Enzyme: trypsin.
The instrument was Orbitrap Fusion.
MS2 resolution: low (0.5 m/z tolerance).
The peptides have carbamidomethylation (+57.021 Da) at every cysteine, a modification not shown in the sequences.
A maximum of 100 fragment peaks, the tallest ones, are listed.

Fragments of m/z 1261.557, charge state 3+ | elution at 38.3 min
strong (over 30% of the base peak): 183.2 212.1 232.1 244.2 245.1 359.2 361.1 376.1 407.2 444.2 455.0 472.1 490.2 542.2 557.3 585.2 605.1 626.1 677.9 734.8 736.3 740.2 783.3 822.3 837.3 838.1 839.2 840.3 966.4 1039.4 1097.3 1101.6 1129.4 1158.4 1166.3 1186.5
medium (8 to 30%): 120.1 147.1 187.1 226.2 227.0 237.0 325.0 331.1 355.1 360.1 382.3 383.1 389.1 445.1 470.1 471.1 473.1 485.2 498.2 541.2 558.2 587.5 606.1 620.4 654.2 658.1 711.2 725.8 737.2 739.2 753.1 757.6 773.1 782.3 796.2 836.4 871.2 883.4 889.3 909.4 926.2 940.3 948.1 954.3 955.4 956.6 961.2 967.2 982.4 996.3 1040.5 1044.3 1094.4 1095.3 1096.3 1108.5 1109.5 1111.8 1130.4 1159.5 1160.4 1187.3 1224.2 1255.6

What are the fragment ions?
232.1 y2+; 361.1 y3+; 490.2 y4+; 605.1 y5+; 736.3 y6+; 837.3 y7+; 966.4 y8+; 1095.3 y9+; 1158.4 y19++; 325.0 b3+; 472.1 b4+; 585.2 b5+; 1108.5 b10+; 1101.6 b19++; 1166.3 b20++; 1255.6 parent-H2O+++; 120.1 Imm-F; 606.1 y5+ iso1; 838.1 y7+ iso1; 967.2 y8+ iso1; 1096.3 y9+ iso1

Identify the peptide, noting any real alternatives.
LPNFLSVVTHPFDPETYEDEIDEEETMDEEGR (99%)

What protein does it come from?
Another transcription unit protein (Atu, Q94546, Drosophila melanogaster), residues 400 to 431.